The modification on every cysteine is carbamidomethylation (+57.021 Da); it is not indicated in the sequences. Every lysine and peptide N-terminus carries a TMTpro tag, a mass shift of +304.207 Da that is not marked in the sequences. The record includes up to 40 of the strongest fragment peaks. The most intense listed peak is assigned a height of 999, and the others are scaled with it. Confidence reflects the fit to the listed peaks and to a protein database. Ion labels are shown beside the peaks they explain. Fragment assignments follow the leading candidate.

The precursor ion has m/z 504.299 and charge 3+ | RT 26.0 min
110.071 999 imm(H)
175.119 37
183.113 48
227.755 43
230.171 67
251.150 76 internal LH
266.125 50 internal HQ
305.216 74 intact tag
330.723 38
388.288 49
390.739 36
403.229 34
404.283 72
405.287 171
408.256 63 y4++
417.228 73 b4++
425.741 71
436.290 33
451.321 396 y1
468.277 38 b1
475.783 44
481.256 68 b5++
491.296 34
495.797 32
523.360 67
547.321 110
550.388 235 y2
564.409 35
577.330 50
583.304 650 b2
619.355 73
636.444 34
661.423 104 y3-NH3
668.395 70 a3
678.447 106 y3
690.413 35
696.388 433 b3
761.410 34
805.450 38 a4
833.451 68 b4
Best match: YDLHQVK, high, 99%
Modified residues: only the fixed ones; Molecular formula: C57[13C]14H113N13[15N]4O18; Share of listed intensity explained: 74%; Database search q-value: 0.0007; Protein: Myb-binding protein 1A (MYBBP1A, Q9BQG0); Precursor neutral mass: 1509.875 Da

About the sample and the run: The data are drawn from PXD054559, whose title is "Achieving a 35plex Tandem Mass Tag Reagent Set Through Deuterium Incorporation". Derived from Homo sapiens. The sample: material: cells. The proteins underwent trypsin digestion. These are HCD spectra.